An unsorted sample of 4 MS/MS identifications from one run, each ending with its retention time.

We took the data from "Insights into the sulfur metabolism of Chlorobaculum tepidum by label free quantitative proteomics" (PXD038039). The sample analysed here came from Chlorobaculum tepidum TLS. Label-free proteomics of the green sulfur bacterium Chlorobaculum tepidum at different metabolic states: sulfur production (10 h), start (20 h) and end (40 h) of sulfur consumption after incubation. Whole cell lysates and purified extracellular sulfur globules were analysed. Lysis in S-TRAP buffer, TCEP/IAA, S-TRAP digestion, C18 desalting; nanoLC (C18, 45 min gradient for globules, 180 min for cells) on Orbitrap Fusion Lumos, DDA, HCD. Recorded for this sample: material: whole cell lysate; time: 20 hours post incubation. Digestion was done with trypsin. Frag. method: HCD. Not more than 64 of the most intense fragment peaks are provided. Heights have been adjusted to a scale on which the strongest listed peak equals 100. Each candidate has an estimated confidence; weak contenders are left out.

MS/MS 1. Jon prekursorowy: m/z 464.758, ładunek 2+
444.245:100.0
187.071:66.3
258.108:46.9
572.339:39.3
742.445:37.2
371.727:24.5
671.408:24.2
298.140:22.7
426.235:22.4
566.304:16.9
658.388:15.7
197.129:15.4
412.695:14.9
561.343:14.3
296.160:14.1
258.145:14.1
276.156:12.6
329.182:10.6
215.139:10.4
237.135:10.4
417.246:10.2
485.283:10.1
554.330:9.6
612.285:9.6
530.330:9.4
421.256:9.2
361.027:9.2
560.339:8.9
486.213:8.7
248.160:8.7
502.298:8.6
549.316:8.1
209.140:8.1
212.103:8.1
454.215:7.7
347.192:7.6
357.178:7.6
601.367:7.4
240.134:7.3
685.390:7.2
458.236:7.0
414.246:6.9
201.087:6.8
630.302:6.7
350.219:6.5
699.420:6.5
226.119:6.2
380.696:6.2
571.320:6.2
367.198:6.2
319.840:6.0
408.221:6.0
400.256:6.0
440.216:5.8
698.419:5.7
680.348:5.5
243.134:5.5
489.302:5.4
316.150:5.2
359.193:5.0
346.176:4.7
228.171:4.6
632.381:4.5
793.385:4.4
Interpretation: GEAVKPAEK, probability 99%
Labelled peaks:
276.156 y2
347.192 y3
444.245 y4
572.339 y5
671.408 y6
742.445 y7
371.727 y7²⁺
187.071 b2
258.108 b3
357.178 b4
258.145 y2-H2O
329.182 y3-H2O
426.235 y4-H2O
554.330 y5-H2O
201.087 internal-EA
228.171 internal-VK
298.140 internal-PAE
Retention time: 63.5 min

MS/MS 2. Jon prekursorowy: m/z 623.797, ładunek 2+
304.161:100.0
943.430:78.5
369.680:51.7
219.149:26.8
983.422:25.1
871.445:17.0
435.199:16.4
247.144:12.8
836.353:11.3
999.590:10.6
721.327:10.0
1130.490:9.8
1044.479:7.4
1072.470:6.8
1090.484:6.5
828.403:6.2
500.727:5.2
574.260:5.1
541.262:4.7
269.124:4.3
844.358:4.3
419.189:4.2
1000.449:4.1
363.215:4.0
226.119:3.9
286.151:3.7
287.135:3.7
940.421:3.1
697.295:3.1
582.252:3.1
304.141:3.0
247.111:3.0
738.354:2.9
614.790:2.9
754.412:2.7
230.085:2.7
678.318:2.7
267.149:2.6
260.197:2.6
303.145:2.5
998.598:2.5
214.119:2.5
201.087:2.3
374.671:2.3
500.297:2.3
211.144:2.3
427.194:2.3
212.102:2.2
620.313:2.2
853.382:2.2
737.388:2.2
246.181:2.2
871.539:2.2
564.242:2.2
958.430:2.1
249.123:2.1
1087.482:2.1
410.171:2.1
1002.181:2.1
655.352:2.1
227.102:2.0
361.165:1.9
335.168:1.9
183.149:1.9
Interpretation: VFFDYRDER, probability 90%; or VFFDRYDER, probability 5%
Labelled peaks under the best match:
304.161 y2
419.189 y3
738.354 y5
369.680 y5²⁺
853.382 y6
427.194 y6²⁺
1000.449 y7
500.727 y7²⁺
574.260 y8²⁺
247.144 b2
828.403 b6
943.430 b7
1072.470 b8
286.151 y2-H2O
287.135 y2-NH3
721.327 y5-NH3
361.165 y5-NH3²⁺
836.353 y6-NH3
983.422 y7-NH3
1130.490 y8-NH3
219.149 a2
1044.479 a8
614.790 precursor-H2O²⁺
410.171 internal-FFD
435.199 internal-DYR
564.242 internal-YRDE
Retention time: 104.7 min

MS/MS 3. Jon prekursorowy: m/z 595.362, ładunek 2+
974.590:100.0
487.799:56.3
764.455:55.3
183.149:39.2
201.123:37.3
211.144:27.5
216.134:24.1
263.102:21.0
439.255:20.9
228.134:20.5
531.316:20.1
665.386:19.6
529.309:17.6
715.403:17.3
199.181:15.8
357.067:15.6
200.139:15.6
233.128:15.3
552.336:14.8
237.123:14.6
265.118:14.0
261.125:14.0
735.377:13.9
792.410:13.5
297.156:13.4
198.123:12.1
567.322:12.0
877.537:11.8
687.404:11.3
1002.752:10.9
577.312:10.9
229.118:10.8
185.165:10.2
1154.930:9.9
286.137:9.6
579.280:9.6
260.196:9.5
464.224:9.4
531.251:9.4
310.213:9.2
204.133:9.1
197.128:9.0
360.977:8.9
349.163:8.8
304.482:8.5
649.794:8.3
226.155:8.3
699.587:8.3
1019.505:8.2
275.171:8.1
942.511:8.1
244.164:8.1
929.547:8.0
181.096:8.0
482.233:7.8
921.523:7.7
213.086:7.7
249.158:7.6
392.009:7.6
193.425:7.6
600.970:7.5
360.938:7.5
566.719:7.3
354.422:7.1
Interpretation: SKPIVELYLK, probability 99%
Labelled peaks:
260.196 y2
665.386 y5
764.455 y6
877.537 y7
974.590 y8
487.799 y8²⁺
216.134 b2
198.123 b2-H2O
310.213 internal-PIV
439.255 internal-PIVE
552.336 internal-PIVEL
715.403 internal-PIVELY
Retention time: 141.7 min

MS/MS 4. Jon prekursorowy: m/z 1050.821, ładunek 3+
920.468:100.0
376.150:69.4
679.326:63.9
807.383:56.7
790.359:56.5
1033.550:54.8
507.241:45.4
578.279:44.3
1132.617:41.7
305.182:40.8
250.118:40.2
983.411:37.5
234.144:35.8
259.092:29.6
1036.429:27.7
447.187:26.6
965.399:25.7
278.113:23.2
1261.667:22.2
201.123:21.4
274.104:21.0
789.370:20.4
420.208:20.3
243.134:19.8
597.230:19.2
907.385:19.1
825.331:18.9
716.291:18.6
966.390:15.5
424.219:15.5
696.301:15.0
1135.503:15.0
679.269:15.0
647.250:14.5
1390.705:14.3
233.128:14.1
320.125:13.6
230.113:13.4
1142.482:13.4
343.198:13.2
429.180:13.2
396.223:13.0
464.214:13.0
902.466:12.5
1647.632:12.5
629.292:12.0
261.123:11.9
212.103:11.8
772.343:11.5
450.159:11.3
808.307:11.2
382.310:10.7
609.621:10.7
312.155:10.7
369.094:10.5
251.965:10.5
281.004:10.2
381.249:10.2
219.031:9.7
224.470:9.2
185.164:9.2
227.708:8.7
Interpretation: NYN[Deamidated]GFVEGTPYDAMSLEEVIIQTASDASK, probability 95%
Labelled peaks:
234.144 y2
305.182 y3
420.208 y4
507.241 y5
578.279 y6
679.326 y7
807.383 y8
920.468 y9
1033.550 y10
1132.617 y11
1261.667 y12
1390.705 y13
278.113 b2
450.159 b4
597.230 b5
696.301 b6
983.411 b9
789.370 y8-H2O
790.359 y8-NH3
902.466 y9-H2O
679.269 b6-NH3
808.307 b7-NH3
965.399 b9-H2O
966.390 b9-NH3
250.118 a2
201.123 internal-SL
212.103 internal-QT-H2O
230.113 internal-QT
233.128 internal-PY-CO
243.134 internal-LE
259.092 internal-EE
261.123 internal-PY
274.104 internal-ASD
320.125 internal-N[Deamidated]GF
343.198 internal-IQT
376.150 internal-PYD
447.187 internal-PYDA
Retention time: 185.3 min